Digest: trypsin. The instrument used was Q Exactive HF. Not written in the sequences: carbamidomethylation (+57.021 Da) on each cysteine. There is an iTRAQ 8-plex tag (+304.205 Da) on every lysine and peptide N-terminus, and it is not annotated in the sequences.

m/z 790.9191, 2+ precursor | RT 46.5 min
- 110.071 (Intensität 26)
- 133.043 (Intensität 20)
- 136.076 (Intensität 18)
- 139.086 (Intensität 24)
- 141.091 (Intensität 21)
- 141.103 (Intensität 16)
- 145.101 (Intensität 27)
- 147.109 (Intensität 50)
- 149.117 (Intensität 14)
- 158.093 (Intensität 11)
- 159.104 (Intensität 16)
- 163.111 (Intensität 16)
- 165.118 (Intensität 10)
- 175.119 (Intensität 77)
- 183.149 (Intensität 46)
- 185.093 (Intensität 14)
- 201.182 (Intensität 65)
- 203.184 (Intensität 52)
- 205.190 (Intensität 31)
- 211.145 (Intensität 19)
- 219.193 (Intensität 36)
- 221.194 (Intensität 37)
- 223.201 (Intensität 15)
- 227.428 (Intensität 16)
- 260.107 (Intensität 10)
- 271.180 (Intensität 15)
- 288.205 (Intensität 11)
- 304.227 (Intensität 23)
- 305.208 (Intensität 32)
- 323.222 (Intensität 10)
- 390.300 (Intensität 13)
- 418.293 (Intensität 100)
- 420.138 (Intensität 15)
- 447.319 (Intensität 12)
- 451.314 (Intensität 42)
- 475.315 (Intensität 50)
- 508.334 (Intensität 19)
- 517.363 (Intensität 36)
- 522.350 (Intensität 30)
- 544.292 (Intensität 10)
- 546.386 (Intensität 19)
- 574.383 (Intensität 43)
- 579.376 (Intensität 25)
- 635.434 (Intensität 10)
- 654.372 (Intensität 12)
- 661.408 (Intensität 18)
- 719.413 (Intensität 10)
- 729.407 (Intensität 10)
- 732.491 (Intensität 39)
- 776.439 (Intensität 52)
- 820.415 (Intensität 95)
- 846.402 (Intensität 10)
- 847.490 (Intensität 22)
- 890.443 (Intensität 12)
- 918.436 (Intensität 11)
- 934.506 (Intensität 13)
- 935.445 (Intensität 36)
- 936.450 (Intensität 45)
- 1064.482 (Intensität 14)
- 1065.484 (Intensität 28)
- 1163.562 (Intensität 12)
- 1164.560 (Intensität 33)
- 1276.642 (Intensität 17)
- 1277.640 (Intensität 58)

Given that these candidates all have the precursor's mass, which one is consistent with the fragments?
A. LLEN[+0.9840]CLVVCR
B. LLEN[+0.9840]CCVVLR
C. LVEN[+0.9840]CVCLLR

C: LVEN[+0.9840]CVCLLR.

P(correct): 0.99
Peak identities:
175.119: y1
288.205: y2
820.415: y6
935.445: y7
1064.482: y8
1163.562: y9
418.293: b1
517.363: b2
158.093: y1-17
271.180: y2-17
544.292: y4-17
1276.642: b8-17
390.300: a1
420.138: CVC internal
133.043: immonium C(cam)